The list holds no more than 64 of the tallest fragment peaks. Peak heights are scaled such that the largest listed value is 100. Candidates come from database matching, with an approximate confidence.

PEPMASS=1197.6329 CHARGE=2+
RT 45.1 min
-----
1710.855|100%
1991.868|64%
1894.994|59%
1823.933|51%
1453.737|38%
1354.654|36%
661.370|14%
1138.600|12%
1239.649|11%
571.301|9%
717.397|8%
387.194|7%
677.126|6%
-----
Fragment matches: 661.370: y5+, 1138.600: y9+, 1239.649: y10+, 1354.654: y11+, 1453.737: y12+, 1710.855: y15+, 1823.933: y16+, 1894.994: y17+, 387.194: b4+, 571.301: b6+
Peptide: VSEAIALGTVVDTYNSLPEFLR
Conf.: 0.90
Chemical formula: C108H172N26O35; Error: +1.4 ppm; Explained intensity: 81%; Neutral mass: 2393.251 Da; Order not fixed by the main ion series: V1-A4, G8-V10, Y14-L17, P18-R22

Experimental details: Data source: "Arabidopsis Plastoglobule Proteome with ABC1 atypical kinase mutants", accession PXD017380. The analysed material came from Arabidopsis thaliana. Conditions of this sample: strain: Col-0; time: 2.5 weeks growth; medium: soil, 16 hour photoperiod. Digestion protease: trypsin. Spectrometer: Q Exactive.